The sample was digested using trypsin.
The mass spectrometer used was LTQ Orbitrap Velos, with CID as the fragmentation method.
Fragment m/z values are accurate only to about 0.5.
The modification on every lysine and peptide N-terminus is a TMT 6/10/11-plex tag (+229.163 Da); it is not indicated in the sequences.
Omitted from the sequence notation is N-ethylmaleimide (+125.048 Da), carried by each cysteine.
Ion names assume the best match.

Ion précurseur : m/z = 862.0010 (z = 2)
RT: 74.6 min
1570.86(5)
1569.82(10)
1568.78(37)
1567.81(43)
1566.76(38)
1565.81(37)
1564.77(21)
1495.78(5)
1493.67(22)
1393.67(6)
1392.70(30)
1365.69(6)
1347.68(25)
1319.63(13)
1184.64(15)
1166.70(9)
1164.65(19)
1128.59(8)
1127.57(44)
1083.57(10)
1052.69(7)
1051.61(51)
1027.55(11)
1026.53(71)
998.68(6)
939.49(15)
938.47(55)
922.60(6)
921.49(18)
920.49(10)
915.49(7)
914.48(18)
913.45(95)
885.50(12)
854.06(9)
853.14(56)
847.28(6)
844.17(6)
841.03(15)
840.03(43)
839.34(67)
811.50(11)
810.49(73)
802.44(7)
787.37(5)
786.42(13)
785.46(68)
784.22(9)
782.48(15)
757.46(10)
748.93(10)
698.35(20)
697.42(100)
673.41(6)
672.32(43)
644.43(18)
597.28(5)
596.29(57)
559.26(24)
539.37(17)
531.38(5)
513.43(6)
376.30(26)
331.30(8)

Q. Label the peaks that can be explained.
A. y4 (697.42), b5 (913.45), y5 (810.49), b6 (1026.53), b4 (785.46), y3 (596.29), precursor-H2O^2 (853.14), y6 (938.47), y7 (1051.61), b7 (1127.57), b3 (672.32), y9 (1392.70), y1 (376.30), b9 (1347.68), b2 (559.26), y4+i (698.35), y8 (1164.65), b5+i (914.48), y6-NH3 (921.49), a3 (644.43), y2 (539.37), b8 (1184.64), y6+i (939.49), b4+i (786.42), a5 (885.50), y5+i (811.50), b6+i (1027.55), a4 (757.46), y6-H2O (920.49), b8-H2O (1166.70), b1 (331.30), b7+i (1128.59), y7+i (1052.69), y6-NH3+i (922.60), a6 (998.68), b3+i (673.41), y9+i (1393.67), a2 (531.38), y3+i (597.28)

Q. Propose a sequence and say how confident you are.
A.
* TCLLQITGYK, 99%

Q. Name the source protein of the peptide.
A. ELMO domain-containing protein 2 (Elmod2, Q8BGF6), residues 97 to 106.